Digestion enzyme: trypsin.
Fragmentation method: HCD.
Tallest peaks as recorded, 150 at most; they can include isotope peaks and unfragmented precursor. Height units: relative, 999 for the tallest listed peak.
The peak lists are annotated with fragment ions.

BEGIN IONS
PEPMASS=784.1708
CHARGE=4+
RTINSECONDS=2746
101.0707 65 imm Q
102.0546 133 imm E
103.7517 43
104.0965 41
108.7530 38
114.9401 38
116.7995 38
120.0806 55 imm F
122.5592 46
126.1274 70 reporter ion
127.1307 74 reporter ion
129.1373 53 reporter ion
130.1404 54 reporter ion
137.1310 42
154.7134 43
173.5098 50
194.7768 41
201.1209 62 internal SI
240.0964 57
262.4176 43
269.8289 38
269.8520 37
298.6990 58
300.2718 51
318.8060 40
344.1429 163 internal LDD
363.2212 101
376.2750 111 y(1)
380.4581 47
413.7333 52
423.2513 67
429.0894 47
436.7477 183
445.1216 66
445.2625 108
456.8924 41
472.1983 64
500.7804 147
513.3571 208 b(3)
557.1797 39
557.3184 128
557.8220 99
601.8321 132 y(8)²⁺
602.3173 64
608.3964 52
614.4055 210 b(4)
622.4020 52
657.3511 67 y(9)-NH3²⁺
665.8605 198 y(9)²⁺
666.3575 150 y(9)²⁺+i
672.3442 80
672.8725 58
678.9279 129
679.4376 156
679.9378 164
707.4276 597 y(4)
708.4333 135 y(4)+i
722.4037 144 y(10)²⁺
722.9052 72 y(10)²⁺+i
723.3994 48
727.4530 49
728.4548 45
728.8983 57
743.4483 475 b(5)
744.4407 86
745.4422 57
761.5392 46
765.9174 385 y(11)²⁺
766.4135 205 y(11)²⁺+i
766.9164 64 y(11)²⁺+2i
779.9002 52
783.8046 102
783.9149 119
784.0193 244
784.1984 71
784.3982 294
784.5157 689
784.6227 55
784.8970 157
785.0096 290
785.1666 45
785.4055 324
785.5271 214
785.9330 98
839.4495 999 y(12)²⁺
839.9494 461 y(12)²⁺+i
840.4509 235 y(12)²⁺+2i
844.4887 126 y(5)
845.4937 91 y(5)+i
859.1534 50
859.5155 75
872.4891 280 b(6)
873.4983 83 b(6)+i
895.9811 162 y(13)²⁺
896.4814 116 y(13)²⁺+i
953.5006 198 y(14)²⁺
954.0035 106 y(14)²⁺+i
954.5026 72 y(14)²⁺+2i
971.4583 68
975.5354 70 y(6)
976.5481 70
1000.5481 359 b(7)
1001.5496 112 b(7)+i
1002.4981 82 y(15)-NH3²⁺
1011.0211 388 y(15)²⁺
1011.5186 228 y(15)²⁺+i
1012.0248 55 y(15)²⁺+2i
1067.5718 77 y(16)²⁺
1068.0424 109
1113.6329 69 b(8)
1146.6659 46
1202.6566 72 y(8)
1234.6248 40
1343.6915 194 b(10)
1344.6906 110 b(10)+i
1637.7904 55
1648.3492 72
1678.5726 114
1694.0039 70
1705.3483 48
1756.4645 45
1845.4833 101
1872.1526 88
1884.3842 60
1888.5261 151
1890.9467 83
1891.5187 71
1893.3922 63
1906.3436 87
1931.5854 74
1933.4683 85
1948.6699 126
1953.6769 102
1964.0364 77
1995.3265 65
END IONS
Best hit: (tmt)-GLLTEEQLDDIFSIQNLMHPAYK(tmt) [fairly confident, 90%]
Molecular formula: C136[13C]8H227N31[15N]2O42S
Calculated monoisotopic mass: 3132.6571 Da
Matched intensity: 52%
Bonds covered: 17 of 22
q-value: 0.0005
Order not fixed by the main ion series: G1-L3, N16-L17, P20-Y22